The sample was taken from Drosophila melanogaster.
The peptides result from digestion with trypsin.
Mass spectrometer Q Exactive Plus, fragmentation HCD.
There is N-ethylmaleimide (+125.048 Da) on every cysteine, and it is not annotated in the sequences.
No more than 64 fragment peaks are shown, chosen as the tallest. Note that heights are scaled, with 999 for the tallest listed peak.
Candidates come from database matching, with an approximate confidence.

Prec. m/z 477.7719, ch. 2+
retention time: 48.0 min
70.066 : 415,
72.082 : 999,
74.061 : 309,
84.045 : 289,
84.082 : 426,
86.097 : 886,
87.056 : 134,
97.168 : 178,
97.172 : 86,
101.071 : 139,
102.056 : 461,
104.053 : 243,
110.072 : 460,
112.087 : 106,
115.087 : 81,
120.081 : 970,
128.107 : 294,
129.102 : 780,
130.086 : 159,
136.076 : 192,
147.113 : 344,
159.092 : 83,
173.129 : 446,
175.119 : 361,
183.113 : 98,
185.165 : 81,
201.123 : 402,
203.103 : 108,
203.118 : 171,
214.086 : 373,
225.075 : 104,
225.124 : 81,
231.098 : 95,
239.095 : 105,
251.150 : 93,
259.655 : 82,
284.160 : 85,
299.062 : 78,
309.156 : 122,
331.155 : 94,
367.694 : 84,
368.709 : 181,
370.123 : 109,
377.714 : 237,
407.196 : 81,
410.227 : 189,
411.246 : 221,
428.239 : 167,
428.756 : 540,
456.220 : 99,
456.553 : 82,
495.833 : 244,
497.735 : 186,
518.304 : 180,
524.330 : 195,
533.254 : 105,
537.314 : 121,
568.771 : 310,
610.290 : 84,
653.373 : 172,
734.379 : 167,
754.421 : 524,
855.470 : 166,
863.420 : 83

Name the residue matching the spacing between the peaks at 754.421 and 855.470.
Gap: 101.049 | Match: threonine (T) | Residue mass: 101.048

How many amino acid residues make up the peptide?
Its length is 8 residues.

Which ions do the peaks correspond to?
175.119 = y1 | 411.246 = y3 | 524.330 = y4 | 653.373 = y5 | 754.421 = y6 | 377.714 = y6²⁺ | 855.470 = y7 | 428.239 = y7²⁺ | 201.123 = b2 | 368.709 = y6-H2O²⁺ | 183.113 = b2-H2O | 284.160 = b3-H2O | 173.129 = a2 | 72.082 = imm V | 74.061 = imm T | 84.045 = imm E-H2O | 86.097 = imm L/I | 102.056 = imm E | 110.072 = imm H | 112.087 = imm R-NH3

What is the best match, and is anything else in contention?
VTTEIHVR (very strong, 99%)

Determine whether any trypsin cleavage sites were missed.
The peptide contains none.

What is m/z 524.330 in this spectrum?
For m/z 524.330, the assignment is y4: the last 4 residues (IHVR), charge 1+.

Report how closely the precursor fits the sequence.
The error is -0.2 ppm, given a calculated m/z of 477.7720.

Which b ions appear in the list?
b2.